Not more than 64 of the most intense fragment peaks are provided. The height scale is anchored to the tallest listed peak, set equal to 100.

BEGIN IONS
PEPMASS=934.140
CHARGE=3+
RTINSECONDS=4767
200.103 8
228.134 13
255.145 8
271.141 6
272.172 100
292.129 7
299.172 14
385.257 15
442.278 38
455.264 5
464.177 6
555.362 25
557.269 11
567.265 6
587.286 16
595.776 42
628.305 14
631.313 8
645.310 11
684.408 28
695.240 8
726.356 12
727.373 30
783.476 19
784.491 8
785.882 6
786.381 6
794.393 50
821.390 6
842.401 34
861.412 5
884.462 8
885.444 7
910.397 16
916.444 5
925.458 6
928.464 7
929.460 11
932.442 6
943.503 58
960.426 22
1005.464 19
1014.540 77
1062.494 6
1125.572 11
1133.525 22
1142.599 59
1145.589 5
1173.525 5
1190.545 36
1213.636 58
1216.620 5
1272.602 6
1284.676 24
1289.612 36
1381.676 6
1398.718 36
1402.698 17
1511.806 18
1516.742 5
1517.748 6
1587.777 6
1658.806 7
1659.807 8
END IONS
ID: KGGNAEAVDYQGVLNAAQAC(+57.02)VELGIPR
Conf.: confident, 99%
Modifications: carbamidomethylation on C20
Chemical formula: C119H194N36O40S
Share of listed intensity explained: 86%
Backbone bonds with an ion: 20 of 26
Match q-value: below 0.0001
Protein: NAD(P)-binding domain-containing protein (Esi_0444_0006, D7G1A3)
Taxon: Ectocarpus siliculosus
Measured neutral mass: 2799.398 Da
Ion assignments: 272.172 y2 +PR, 385.257 y3 +I, 442.278 y4 +G, 555.362 y5 +L, 684.408 y6 +E, 783.476 y7 +V, 943.503 y8 +C(+57.02), 1014.540 y9 +A, 1142.599 y10 +Q, 1213.636 y11 +A, 1284.676 y12 +A, 1398.718 y13 +N, 1511.806 y14 +L, 557.269 b6, 628.305 b7 +A, 727.373 b8 +V, 842.401 b9 +D, 1005.464 b10 +Y, 1133.525 b11 +Q, 567.265 b11^2, 1190.545 b12 +G, 595.776 b12^2, 1289.612 b13 +V, 645.310 b13^2, 1402.698 b14 +L, 1516.742 b15 +N, 1587.777 b16 +A, 794.393 b16^2, 1658.806 b17 +A, 929.460 b19^2 +QA, 255.145 y2-NH3, 1125.572 y10-NH3, 1173.525 b12-NH3, 785.882 b16-NH3^2, 821.390 b17-NH3^2, 928.464 p-NH3^3, 200.103 AQ internal, 228.134 LN internal, 271.141 AAQ internal, 292.129 YQ internal, 299.172 LNA internal, 464.177 DYQG internal, 786.381 b16-NH3^2 13C, 1517.748 b15 13C, 1659.807 b17 13C

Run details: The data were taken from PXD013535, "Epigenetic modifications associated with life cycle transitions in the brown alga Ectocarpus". Material from Ectocarpus siliculosus was analysed. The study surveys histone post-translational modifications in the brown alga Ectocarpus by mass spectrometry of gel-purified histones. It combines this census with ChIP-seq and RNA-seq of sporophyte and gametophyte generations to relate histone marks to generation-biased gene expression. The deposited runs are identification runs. Sample details: strain: Ec32; material: histones from isolated nuclei; extract: acid-extracted histones, SDS-PAGE gel band, protease digest. The proteins underwent trypsin digestion. Acquisition details: instrument Q Exactive HF-X, fragmentation HCD.